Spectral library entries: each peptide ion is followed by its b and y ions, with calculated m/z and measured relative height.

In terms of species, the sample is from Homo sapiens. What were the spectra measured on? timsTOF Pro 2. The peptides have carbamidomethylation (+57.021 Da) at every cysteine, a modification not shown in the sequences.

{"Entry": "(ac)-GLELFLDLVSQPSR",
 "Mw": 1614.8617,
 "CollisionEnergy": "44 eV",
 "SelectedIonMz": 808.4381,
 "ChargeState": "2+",
 "mz_array": [342.17, 455.25, 487.26, 574.29, 602.32, 786.45, 901.47, 1014.56, 1161.63],
 "intensity_array": [999, 494, 902, 956, 537, 97, 387, 892, 881],
 "ann": ["b3", "b4", "y4", "y5", "b5", "y7", "y8", "y9", "y10"]}

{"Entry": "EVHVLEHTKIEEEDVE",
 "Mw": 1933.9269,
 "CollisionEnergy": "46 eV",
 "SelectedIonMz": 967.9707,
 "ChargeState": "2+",
 "mz_array": [366.18, 465.25, 491.20, 578.33, 620.24, 707.37, 749.28, 844.43, 945.48, 990.46, 1091.51, 1186.66, 1228.57, 1470.70],
 "intensity_array": [786, 592, 824, 592, 369, 727, 388, 999, 407, 727, 514, 543, 291, 689],
 "ann": ["b3", "b4", "y4", "b5", "y5", "b6", "y6", "b7", "b8", "y8", "y9", "b10", "y10", "y12"]}

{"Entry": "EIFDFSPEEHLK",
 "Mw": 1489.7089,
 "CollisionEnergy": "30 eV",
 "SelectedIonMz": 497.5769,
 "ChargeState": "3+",
 "mz_array": [243.13, 376.70, 397.26, 420.22, 505.23, 526.30, 551.26, 624.80, 655.34, 681.34, 752.39, 839.43, 986.49, 1101.52],
 "intensity_array": [296, 402, 81, 309, 219, 89, 471, 309, 487, 366, 296, 999, 284, 268],
 "ann": ["b2", "y6++", "y3", "y7++", "b4", "y4", "y9++", "y10++", "y5", "y11++", "y6", "y7", "y8", "y9"]}

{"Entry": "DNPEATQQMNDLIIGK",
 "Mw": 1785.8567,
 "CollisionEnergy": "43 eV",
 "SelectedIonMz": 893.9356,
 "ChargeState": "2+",
 "mz_array": [317.22, 327.13, 430.30, 456.17, 527.21, 628.26, 658.41, 756.32, 772.46, 884.37, 903.50, 1015.41, 1031.56, 1129.46, 1159.61, 1244.48, 1260.66, 1331.70, 1357.57, 1460.74, 1470.65, 1557.79, 1583.74],
 "intensity_array": [505, 635, 670, 705, 999, 705, 235, 823, 705, 740, 717, 776, 799, 623, 259, 940, 623, 153, 212, 458, 905, 517, 552],
 "ann": ["y3", "b3", "y4", "b4", "b5", "b6", "y6", "b7", "y7", "b8", "y8", "b9", "y9", "b10", "y10", "b11", "y11", "y12", "b12", "y13", "b13", "y14", "b14"]}

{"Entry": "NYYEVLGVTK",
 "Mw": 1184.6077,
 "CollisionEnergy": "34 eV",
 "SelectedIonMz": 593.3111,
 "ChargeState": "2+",
 "mz_array": [248.16, 278.11, 404.25, 441.18, 517.33, 616.40, 745.45, 908.51, 1071.57],
 "intensity_array": [807, 615, 567, 596, 653, 913, 643, 999, 394],
 "ann": ["y2", "b2", "y4", "b3", "y5", "y6", "y7", "y8", "y9"]}

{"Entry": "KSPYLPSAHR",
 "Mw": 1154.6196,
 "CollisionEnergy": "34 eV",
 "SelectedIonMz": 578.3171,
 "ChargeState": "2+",
 "mz_array": [470.25, 567.30, 589.33, 680.38, 843.45, 844.46, 940.50, 981.52, 1027.53],
 "intensity_array": [702, 999, 398, 507, 478, 333, 615, 326, 463],
 "ann": ["y4", "y5", "b5", "y6", "y7", "b8", "y8", "b9", "y9"]}

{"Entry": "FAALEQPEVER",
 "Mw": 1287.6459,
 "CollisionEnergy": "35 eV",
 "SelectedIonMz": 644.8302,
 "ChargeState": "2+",
 "mz_array": [403.23, 403.23, 532.27, 532.28, 629.33, 660.34, 757.38, 757.39, 886.43, 886.43, 999.51, 1070.55, 1141.58],
 "intensity_array": [224, 582, 438, 224, 780, 369, 267, 582, 475, 892, 198, 999, 283],
 "ann": ["y3", "b4", "y4", "b5", "y5", "b6", "y6", "b7", "y7", "b8", "y8", "y9", "y10"]}

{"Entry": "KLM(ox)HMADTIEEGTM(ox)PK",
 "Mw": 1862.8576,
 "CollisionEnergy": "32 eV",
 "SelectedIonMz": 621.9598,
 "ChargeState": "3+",
 "mz_array": [242.19, 244.17, 404.18, 422.20, 472.72, 492.25, 526.28, 529.26, 549.27, 657.32, 658.30, 678.31, 728.36, 737.34, 738.33, 807.36, 843.39, 859.38, 920.44, 944.43, 1057.52, 1136.51, 1186.56],
 "intensity_array": [208, 767, 967, 911, 559, 751, 200, 551, 368, 623, 679, 623, 431, 775, 783, 999, 160, 320, 543, 727, 424, 512, 400],
 "ann": ["b2", "y2", "y7++", "b7++", "b8++", "y4", "b4", "b9++", "y5", "b5", "b11++", "y6", "b6", "b13++", "y13++", "y7", "b7", "b15++", "y8", "b8", "b9", "y10", "b10"]}